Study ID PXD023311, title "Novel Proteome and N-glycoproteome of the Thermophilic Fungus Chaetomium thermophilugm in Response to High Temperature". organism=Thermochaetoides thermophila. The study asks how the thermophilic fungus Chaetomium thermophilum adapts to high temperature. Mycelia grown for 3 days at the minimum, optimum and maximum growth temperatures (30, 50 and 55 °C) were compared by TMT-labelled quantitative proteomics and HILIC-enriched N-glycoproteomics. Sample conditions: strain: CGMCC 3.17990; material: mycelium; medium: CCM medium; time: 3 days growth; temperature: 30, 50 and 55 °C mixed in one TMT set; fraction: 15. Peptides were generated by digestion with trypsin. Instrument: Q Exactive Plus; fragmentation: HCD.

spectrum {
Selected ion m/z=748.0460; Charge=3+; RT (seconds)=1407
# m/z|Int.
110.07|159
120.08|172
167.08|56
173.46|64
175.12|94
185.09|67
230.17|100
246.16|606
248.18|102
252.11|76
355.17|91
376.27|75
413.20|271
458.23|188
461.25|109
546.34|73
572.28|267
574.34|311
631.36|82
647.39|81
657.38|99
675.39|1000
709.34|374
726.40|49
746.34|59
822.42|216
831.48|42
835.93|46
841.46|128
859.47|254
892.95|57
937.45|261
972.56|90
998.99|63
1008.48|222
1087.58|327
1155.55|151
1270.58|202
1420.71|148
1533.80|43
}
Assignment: (+229.16)-GSSLTPSIDFADIHNPDAR
Estimated probability: 99%
Mods: a TMT 6/10/11-plex tag on the N-terminus | Formula: C94[13C]4H153N26[15N]O33 | Calculated monoisotopic mass: 2241.1229 Da | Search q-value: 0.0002 | Protein: Uncharacterized protein (CTHT_0020530, G0S3C6) | Protein positions: 353-371 | Taxon: Chaetomium thermophilum
Peak annotations: 110.07 immonium H; 120.08 immonium F; 167.08 int PS-H2O; 175.12 y1; 185.09 int PS; 230.17 tag ion; 246.16 y2; 252.11 int HN; 355.17 y6^2; 413.20 int PSID; 458.23 y4; 461.25 b3; 546.34 a4; 572.28 y5; 574.34 b4; 647.39 a5; 657.38 b5-H2O; 675.39 b5; 709.34 y6; 822.42 y7; 831.48 a7; 835.93 b14^2; 841.46 b7-H2O; 859.47 b7; 892.95 b15^2; 937.45 y8; 972.56 b8; 998.99 b17^2; 1008.48 y9; 1087.58 b9; 1155.55 y10; 1270.58 y11; 1420.71 b12; 1533.80 b13